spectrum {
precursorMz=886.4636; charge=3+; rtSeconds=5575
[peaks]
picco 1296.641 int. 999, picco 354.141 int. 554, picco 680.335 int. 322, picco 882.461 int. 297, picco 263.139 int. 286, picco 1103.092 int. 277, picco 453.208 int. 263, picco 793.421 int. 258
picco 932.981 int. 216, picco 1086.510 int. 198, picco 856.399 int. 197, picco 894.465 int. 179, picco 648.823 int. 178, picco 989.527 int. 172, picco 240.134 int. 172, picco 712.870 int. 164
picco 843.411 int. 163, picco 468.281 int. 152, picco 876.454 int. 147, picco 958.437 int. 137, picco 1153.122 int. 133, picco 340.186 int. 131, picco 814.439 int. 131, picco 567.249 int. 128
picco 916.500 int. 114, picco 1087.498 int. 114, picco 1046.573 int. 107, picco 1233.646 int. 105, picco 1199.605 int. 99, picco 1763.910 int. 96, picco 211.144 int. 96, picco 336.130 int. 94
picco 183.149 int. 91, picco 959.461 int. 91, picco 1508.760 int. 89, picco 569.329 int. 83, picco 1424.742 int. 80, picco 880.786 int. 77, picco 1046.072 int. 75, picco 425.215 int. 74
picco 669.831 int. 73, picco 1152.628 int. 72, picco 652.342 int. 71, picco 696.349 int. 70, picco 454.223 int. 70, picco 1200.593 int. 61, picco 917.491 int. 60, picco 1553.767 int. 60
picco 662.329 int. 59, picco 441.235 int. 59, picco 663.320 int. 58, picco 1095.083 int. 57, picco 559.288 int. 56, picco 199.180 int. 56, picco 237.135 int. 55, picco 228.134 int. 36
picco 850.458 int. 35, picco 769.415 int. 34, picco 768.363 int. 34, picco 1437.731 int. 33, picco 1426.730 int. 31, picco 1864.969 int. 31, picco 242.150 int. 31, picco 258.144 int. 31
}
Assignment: TDHVNLITPLEKPLQN(+0.98)FTLC(+57.02)FR, probability 0.98
Elemental formula: C120H189N31O35S; Monoisotopic mass: 2656.3683 Da; Matched intensity: 81%; From protein: Serum amyloid P-component (APCS, P02743); Residues: 36-57; Species: Homo sapiens; Observed mass: 2656.369 Da; Stretches of unproven order: T1-D2, P9-L10, P13-L14, T18-R22
Annotation: 183.149 (int(PL-CO)) | 211.144 (int(PL)) | 228.134 (int(NL)) | 237.135 (int(HV)) | 240.134 (int(EK-H2O)) | 242.150 (int(LQ)) | 258.144 (int(EK)) | 336.130 (b_3-H2O) | 340.186 (int(PLE)) | 354.141 (b_3) | 425.215 (a_4) | 441.235 (int(TPLE)) | 453.208 (b_4) | 468.281 (int(PLEK)) | 567.249 (b_5) | 648.823 (y_10++) | 652.342 (a_6) | 662.329 (b_6-H2O) | 663.320 (b_6-NH3) | 680.335 (b_6) | 696.349 (y_5) | 712.870 (y_11++) | 793.421 (b_7) | 814.439 (y_20+++) | 843.411 (y_6) | 850.458 (b_15++) | 876.454 (b_8-H2O) | 880.786 (prec-NH3+++) | 882.461 (y_14++) | 894.465 (b_8) | 932.981 (y_15++) | 958.437 (y_7) | 989.527 (y_16++) | 1046.072 (y_17++) | 1046.573 (y_17++ 13C) | 1086.510 (y_8) | 1103.092 (y_18++) | 1152.628 (y_19++) | 1153.122 (y_19++ 13C) | 1233.646 (b_11) | 1296.641 (y_10) | 1424.742 (y_11) | 1553.767 (y_12) | 1763.910 (y_14) | 1864.969 (y_15)

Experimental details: In terms of species, the sample is from Homo sapiens. Sample conditions: material: lung tissue; clinical group: adjacent non-malignant lung tissue; method: nanoLC-MS/MS, Q Exactive Plus, data-dependent, label-free. Peptides were fragmented with HCD.